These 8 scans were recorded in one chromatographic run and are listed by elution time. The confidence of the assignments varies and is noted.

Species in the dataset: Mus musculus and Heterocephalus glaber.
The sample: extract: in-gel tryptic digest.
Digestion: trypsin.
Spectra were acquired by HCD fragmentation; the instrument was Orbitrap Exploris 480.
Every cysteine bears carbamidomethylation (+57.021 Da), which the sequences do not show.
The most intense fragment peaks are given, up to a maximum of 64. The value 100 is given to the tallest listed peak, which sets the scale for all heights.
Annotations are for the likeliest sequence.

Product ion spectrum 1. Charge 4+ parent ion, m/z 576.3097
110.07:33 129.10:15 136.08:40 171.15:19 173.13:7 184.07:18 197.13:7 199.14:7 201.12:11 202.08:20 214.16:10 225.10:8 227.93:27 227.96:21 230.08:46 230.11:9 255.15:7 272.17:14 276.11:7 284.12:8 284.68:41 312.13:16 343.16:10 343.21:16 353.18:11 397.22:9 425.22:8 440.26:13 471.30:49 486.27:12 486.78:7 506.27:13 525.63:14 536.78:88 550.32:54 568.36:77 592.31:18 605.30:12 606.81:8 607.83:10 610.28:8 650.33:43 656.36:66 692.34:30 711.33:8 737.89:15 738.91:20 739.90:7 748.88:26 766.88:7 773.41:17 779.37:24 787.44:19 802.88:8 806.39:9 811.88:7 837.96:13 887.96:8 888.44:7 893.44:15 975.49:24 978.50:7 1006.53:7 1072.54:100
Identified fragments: 550.32 -> y10++, 607.83 -> y11++, 656.36 -> y12++, 737.89 -> y13++, 773.41 -> y14++, 887.96 -> y16++, 592.31 -> y16+++, 199.14 -> b2+, 129.10 -> y1-H2O+, 171.15 -> a2+, 136.08 -> Y immonium
Sequences that fit: {"VVTVQ[Deamidated]TQAYPDQRPGTSGLRK": 0.75, "VVTVQTQ[Deamidated]AYPDQRPGTSGLRK": 0.15}
From protein: Phosphoglucomutase-1 (PGM1, A0A0N8EUL9)

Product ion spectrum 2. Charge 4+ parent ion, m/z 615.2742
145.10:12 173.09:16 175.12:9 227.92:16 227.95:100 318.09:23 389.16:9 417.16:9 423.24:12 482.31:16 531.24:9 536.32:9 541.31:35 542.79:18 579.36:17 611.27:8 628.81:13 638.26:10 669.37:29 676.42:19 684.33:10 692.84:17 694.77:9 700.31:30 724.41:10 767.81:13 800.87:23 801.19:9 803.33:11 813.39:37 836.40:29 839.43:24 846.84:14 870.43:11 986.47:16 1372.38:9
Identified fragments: 175.12 -> y1+, 482.31 -> y4+, 579.36 -> y5+, 676.42 -> y6+, 638.26 -> y11++, 767.81 -> y14++, 803.33 -> y15++, 846.84 -> y16++, 541.31 -> b5+, 669.37 -> b6+
Sequences that fit: {"IVRGDQPSASGDSDDDEPPPLPR + a calcium ion in place of two protons (+37.947 Da) (site open)": 0.40}

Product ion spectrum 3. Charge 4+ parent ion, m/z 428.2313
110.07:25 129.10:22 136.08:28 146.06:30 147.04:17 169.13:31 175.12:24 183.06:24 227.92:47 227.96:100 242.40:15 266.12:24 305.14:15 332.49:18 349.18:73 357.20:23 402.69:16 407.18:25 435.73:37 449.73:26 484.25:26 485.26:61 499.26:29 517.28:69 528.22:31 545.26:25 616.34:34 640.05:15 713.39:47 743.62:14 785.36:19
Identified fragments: 175.12 -> y1+, 349.18 -> y3+, 517.28 -> y5+, 616.34 -> y6+, 713.39 -> y7+, 357.20 -> y7++, 266.12 -> b3+, 528.22 -> b5+, 785.36 -> b7+, 449.73 -> b8++, 499.26 -> b9++, 110.07 -> H immonium
Sequences that fit: {"AGHFDKEIVPVS[Dehydrated]VSSR": 0.85}
Share of listed intensity explained: 43% | Bond coverage: 9 of 15 | Order not fixed by the main ion series: A1-H3, F4-D5, K6-E7, S12-V13

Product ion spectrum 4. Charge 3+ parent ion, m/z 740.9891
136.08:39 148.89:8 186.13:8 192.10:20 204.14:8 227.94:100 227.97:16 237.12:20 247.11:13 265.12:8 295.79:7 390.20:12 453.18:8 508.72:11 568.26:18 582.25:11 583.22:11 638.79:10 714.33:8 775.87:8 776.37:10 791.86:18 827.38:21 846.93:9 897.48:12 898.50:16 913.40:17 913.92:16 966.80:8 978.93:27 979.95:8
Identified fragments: 390.20 -> y3+, 791.86 -> y12++, 827.38 -> y13++, 913.40 -> y15++, 978.93 -> y16++, 265.12 -> b2+, 453.18 -> b4+, 247.11 -> b2-H2O+, 237.12 -> a2+, 136.08 -> Y immonium
Sequences that fit: {"YTMGDAPDYDRSQW[Dioxidation]LNEK": 0.35}

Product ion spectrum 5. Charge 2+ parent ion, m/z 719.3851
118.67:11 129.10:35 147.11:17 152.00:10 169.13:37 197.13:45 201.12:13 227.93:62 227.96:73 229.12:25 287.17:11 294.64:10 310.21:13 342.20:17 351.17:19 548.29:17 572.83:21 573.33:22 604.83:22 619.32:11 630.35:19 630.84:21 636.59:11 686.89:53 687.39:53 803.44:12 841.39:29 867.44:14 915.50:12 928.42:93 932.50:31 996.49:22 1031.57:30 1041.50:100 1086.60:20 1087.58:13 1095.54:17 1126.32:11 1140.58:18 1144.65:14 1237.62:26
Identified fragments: 147.11 -> y1+, 351.17 -> y3+, 867.44 -> y7+, 996.49 -> y8+, 1095.54 -> y9+, 548.29 -> y9++, 604.83 -> y10++, 229.12 -> b2+, 342.20 -> b3+, 1086.60 -> b9+, 129.10 -> y1-H2O+, 287.17 -> y3-CH4SO+, 932.50 -> y8-CH4SO+, 1031.57 -> y9-CH4SO+, 1144.65 -> y10-CH4SO+, 572.83 -> y10-CH4SO++, 201.12 -> a2+, 686.89 -> p-CH4SO++, 573.33 -> y10-CH4SO++ isotope, 687.39 -> p-CH4SO++ isotope
Sequences that fit: {"IDIVENRFVGM[Oxidation]K with an M+1 precursor": 0.99}
Share of listed intensity explained: 43% | Bond coverage: 6 of 11 | Order not fixed by the main ion series: I1-D2, N6-V9, G10-M11

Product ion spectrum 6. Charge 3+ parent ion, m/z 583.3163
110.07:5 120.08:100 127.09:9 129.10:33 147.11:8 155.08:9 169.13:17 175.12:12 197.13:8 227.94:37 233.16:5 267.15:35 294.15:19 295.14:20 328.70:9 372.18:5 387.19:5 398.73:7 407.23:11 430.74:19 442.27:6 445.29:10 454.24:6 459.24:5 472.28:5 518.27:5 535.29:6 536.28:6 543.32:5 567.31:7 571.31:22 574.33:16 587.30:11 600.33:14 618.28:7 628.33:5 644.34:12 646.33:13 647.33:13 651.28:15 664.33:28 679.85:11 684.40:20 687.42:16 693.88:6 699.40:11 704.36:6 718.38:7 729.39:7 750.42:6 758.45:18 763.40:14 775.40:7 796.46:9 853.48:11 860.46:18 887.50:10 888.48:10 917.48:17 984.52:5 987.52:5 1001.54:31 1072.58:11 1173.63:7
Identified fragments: 147.11 -> y1+, 294.15 -> y2+, 407.23 -> y3+, 535.29 -> y4+, 664.33 -> y5+, 763.40 -> y6+, 860.46 -> y7+, 430.74 -> y7++, 917.48 -> y8+, 459.24 -> y8++, 442.27 -> b4+, 571.31 -> b5+, 684.40 -> b6+, 888.48 -> b8+, 129.10 -> y1-H2O+, 518.27 -> y4-NH3+, 600.33 -> y5-CH4SO+, 699.40 -> y6-CH4SO+, 796.46 -> y7-CH4SO+, 398.73 -> y7-CH4SO++, 853.48 -> y8-CH4SO+, 543.32 -> a5+, 372.18 -> EEI internal, 387.19 -> KEE internal, 567.31 -> PVQ[Deamidated]QI internal, 120.08 -> F immonium
Sequences that fit: {"IAKEEIFGPVQ[Deamidated]QIM[Oxidation]K": 0.85, "IAKEEIFGPVQQ[Deamidated]IM[Oxidation]K": 0.15}
Share of listed intensity explained: 49% | Bond coverage: 11 of 14 | Order not fixed by the main ion series: I1-E4

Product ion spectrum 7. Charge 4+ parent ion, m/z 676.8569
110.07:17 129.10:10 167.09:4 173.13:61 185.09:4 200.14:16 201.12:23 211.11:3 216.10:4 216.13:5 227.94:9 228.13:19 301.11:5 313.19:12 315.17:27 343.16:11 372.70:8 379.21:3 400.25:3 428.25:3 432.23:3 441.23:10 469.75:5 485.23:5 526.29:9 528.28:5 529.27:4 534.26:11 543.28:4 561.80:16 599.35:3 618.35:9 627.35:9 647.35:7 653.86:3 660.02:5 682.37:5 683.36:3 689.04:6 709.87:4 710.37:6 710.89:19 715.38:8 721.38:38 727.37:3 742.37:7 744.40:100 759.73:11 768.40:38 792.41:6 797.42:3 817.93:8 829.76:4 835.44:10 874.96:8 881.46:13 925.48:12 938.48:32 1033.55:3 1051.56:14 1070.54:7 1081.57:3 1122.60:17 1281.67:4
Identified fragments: 534.26 -> y6+, 647.35 -> y7+, 744.40 -> y8+, 372.70 -> y8++, 881.46 -> y9+, 441.23 -> y9++, 938.48 -> y10+, 469.75 -> y10++, 1051.56 -> y11+, 526.29 -> y11++, 1122.60 -> y12+, 561.80 -> y12++, 618.35 -> y13++, 653.86 -> y14++, 682.37 -> y15++, 710.89 -> y16++, 768.40 -> y17++, 817.93 -> y18++, 874.96 -> y19++, 925.48 -> y20++, 660.02 -> y21+++, 689.04 -> y22+++, 1081.57 -> y23++, 721.38 -> y23+++, 759.73 -> y24+++, 797.42 -> y25+++, 835.44 -> y26+++, 201.12 -> b2+, 315.17 -> b3+, 428.25 -> b4+, 543.28 -> b5+, 1070.54 -> b10+, 432.23 -> y9-H2O++, 1033.55 -> y11-H2O+, 173.13 -> a2+, 400.25 -> a4+, 185.09 -> PS internal, 200.14 -> LN-CO internal, 216.10 -> TN internal, 216.13 -> SK internal, 228.13 -> LN internal, 301.11 -> N[Deamidated]GGA internal, 313.19 -> PSK internal, 343.16 -> NLD internal, 379.21 -> ALGH internal, 528.28 -> PSKTN internal, 627.35 -> PSKTNV internal, 110.07 -> H immonium
Sequences that fit: {"SLNLDPSKTNVN[Deamidated]GGAIALGHPLGGSGTR": 0.99}
Share of listed intensity explained: 89% | Bond coverage: 21 of 27 | Order not fixed by the main ion series: S1-L2, G23-R28

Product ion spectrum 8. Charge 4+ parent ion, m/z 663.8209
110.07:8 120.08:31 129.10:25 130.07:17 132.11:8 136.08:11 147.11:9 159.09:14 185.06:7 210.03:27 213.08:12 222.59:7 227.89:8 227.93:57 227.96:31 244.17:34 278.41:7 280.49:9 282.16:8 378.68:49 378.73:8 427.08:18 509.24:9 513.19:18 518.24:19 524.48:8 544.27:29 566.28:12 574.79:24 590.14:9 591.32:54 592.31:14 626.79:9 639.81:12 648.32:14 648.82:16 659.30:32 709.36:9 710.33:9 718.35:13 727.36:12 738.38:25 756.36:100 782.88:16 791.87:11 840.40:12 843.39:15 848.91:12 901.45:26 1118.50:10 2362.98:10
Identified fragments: 147.11 -> y1+, 244.17 -> y2+, 544.27 -> y6+, 659.30 -> y7+, 756.36 -> y8+, 378.68 -> y8++, 843.39 -> y9+, 518.24 -> b10++, 574.79 -> b11++, 648.32 -> b12++, 848.91 -> b15++, 566.28 -> b15+++, 129.10 -> y1-H2O+, 509.24 -> b10-H2O++, 639.81 -> b12-NH3++, 782.88 -> b14-H2O++, 513.19 -> PN[Deamidated]GGGE internal, 110.07 -> H immonium, 120.08 -> F immonium, 159.09 -> W immonium, 648.82 -> b12++ isotope
Sequences that fit: {"FNGGGHINHTIFWTNLSPN[Deamidated]GGGEPK": 0.90}
Share of listed intensity explained: 52% | Bond coverage: 10 of 24 | From protein: Superoxide dismutase (Sod2, G5BC70) | Order not fixed by the main ion series: F1-T10, W13-N15, G20-E23